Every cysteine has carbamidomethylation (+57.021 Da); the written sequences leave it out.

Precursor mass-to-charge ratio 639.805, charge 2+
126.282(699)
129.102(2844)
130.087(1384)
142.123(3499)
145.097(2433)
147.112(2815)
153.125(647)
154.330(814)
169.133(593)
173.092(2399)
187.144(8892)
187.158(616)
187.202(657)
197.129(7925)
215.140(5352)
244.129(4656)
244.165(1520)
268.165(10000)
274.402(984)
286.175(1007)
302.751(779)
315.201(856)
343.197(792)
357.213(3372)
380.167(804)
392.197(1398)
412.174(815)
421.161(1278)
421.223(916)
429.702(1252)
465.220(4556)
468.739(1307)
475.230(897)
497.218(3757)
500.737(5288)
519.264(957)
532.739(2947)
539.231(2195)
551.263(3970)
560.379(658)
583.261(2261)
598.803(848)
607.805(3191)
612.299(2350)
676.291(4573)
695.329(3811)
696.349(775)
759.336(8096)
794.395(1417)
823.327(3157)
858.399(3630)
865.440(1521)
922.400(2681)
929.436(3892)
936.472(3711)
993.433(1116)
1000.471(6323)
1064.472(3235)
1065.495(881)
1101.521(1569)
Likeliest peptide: ITAAVM[Oxidation]HM[Oxidation]GGMK
Estimated probability: 95%
Molecular formula: C52H91N15O16S3; Theoretical neutral mass: 1277.5930 Da; Share of listed intensity explained: 72%; Bond coverage: 9 of 11; Observed mass: 1277.595 Da
Peak labels:
b3-H2O: 268.17
a2: 187.14
b2-H2O: 197.13
y10-CH4SO: 1000.47
b2: 215.14
y10-CH4SO(2+): 500.74
internal TAA: 244.13
y6: 676.29
y9-CH4SO(2+): 465.22
y11-CH4SO(2+): 551.26
y9-CH4SO: 929.44
y9(2+): 497.22
y8-CH4SO: 858.40
b4: 357.21
y10: 1064.47
precursor-CH4SO(2+): 607.81
y7: 823.33
y10(2+): 532.74
y1-H2O: 129.10
y1: 147.11
y8: 922.40
internal TA-CO: 145.10
internal TA: 173.09
y11(2+): 583.26
y5: 539.23
y11-CH4SO: 1101.52
y4: 392.20
y1-NH3: 130.09
y9: 993.43
b3: 286.18
internal TAAV: 343.20

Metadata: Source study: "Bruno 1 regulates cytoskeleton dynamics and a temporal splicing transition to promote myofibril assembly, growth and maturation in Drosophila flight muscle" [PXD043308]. The sample analysed here came from Drosophila melanogaster. Sample details: material: flight muscle. The protease here was trypsin. Spectra were recorded on Q Exactive HF using HCD fragmentation.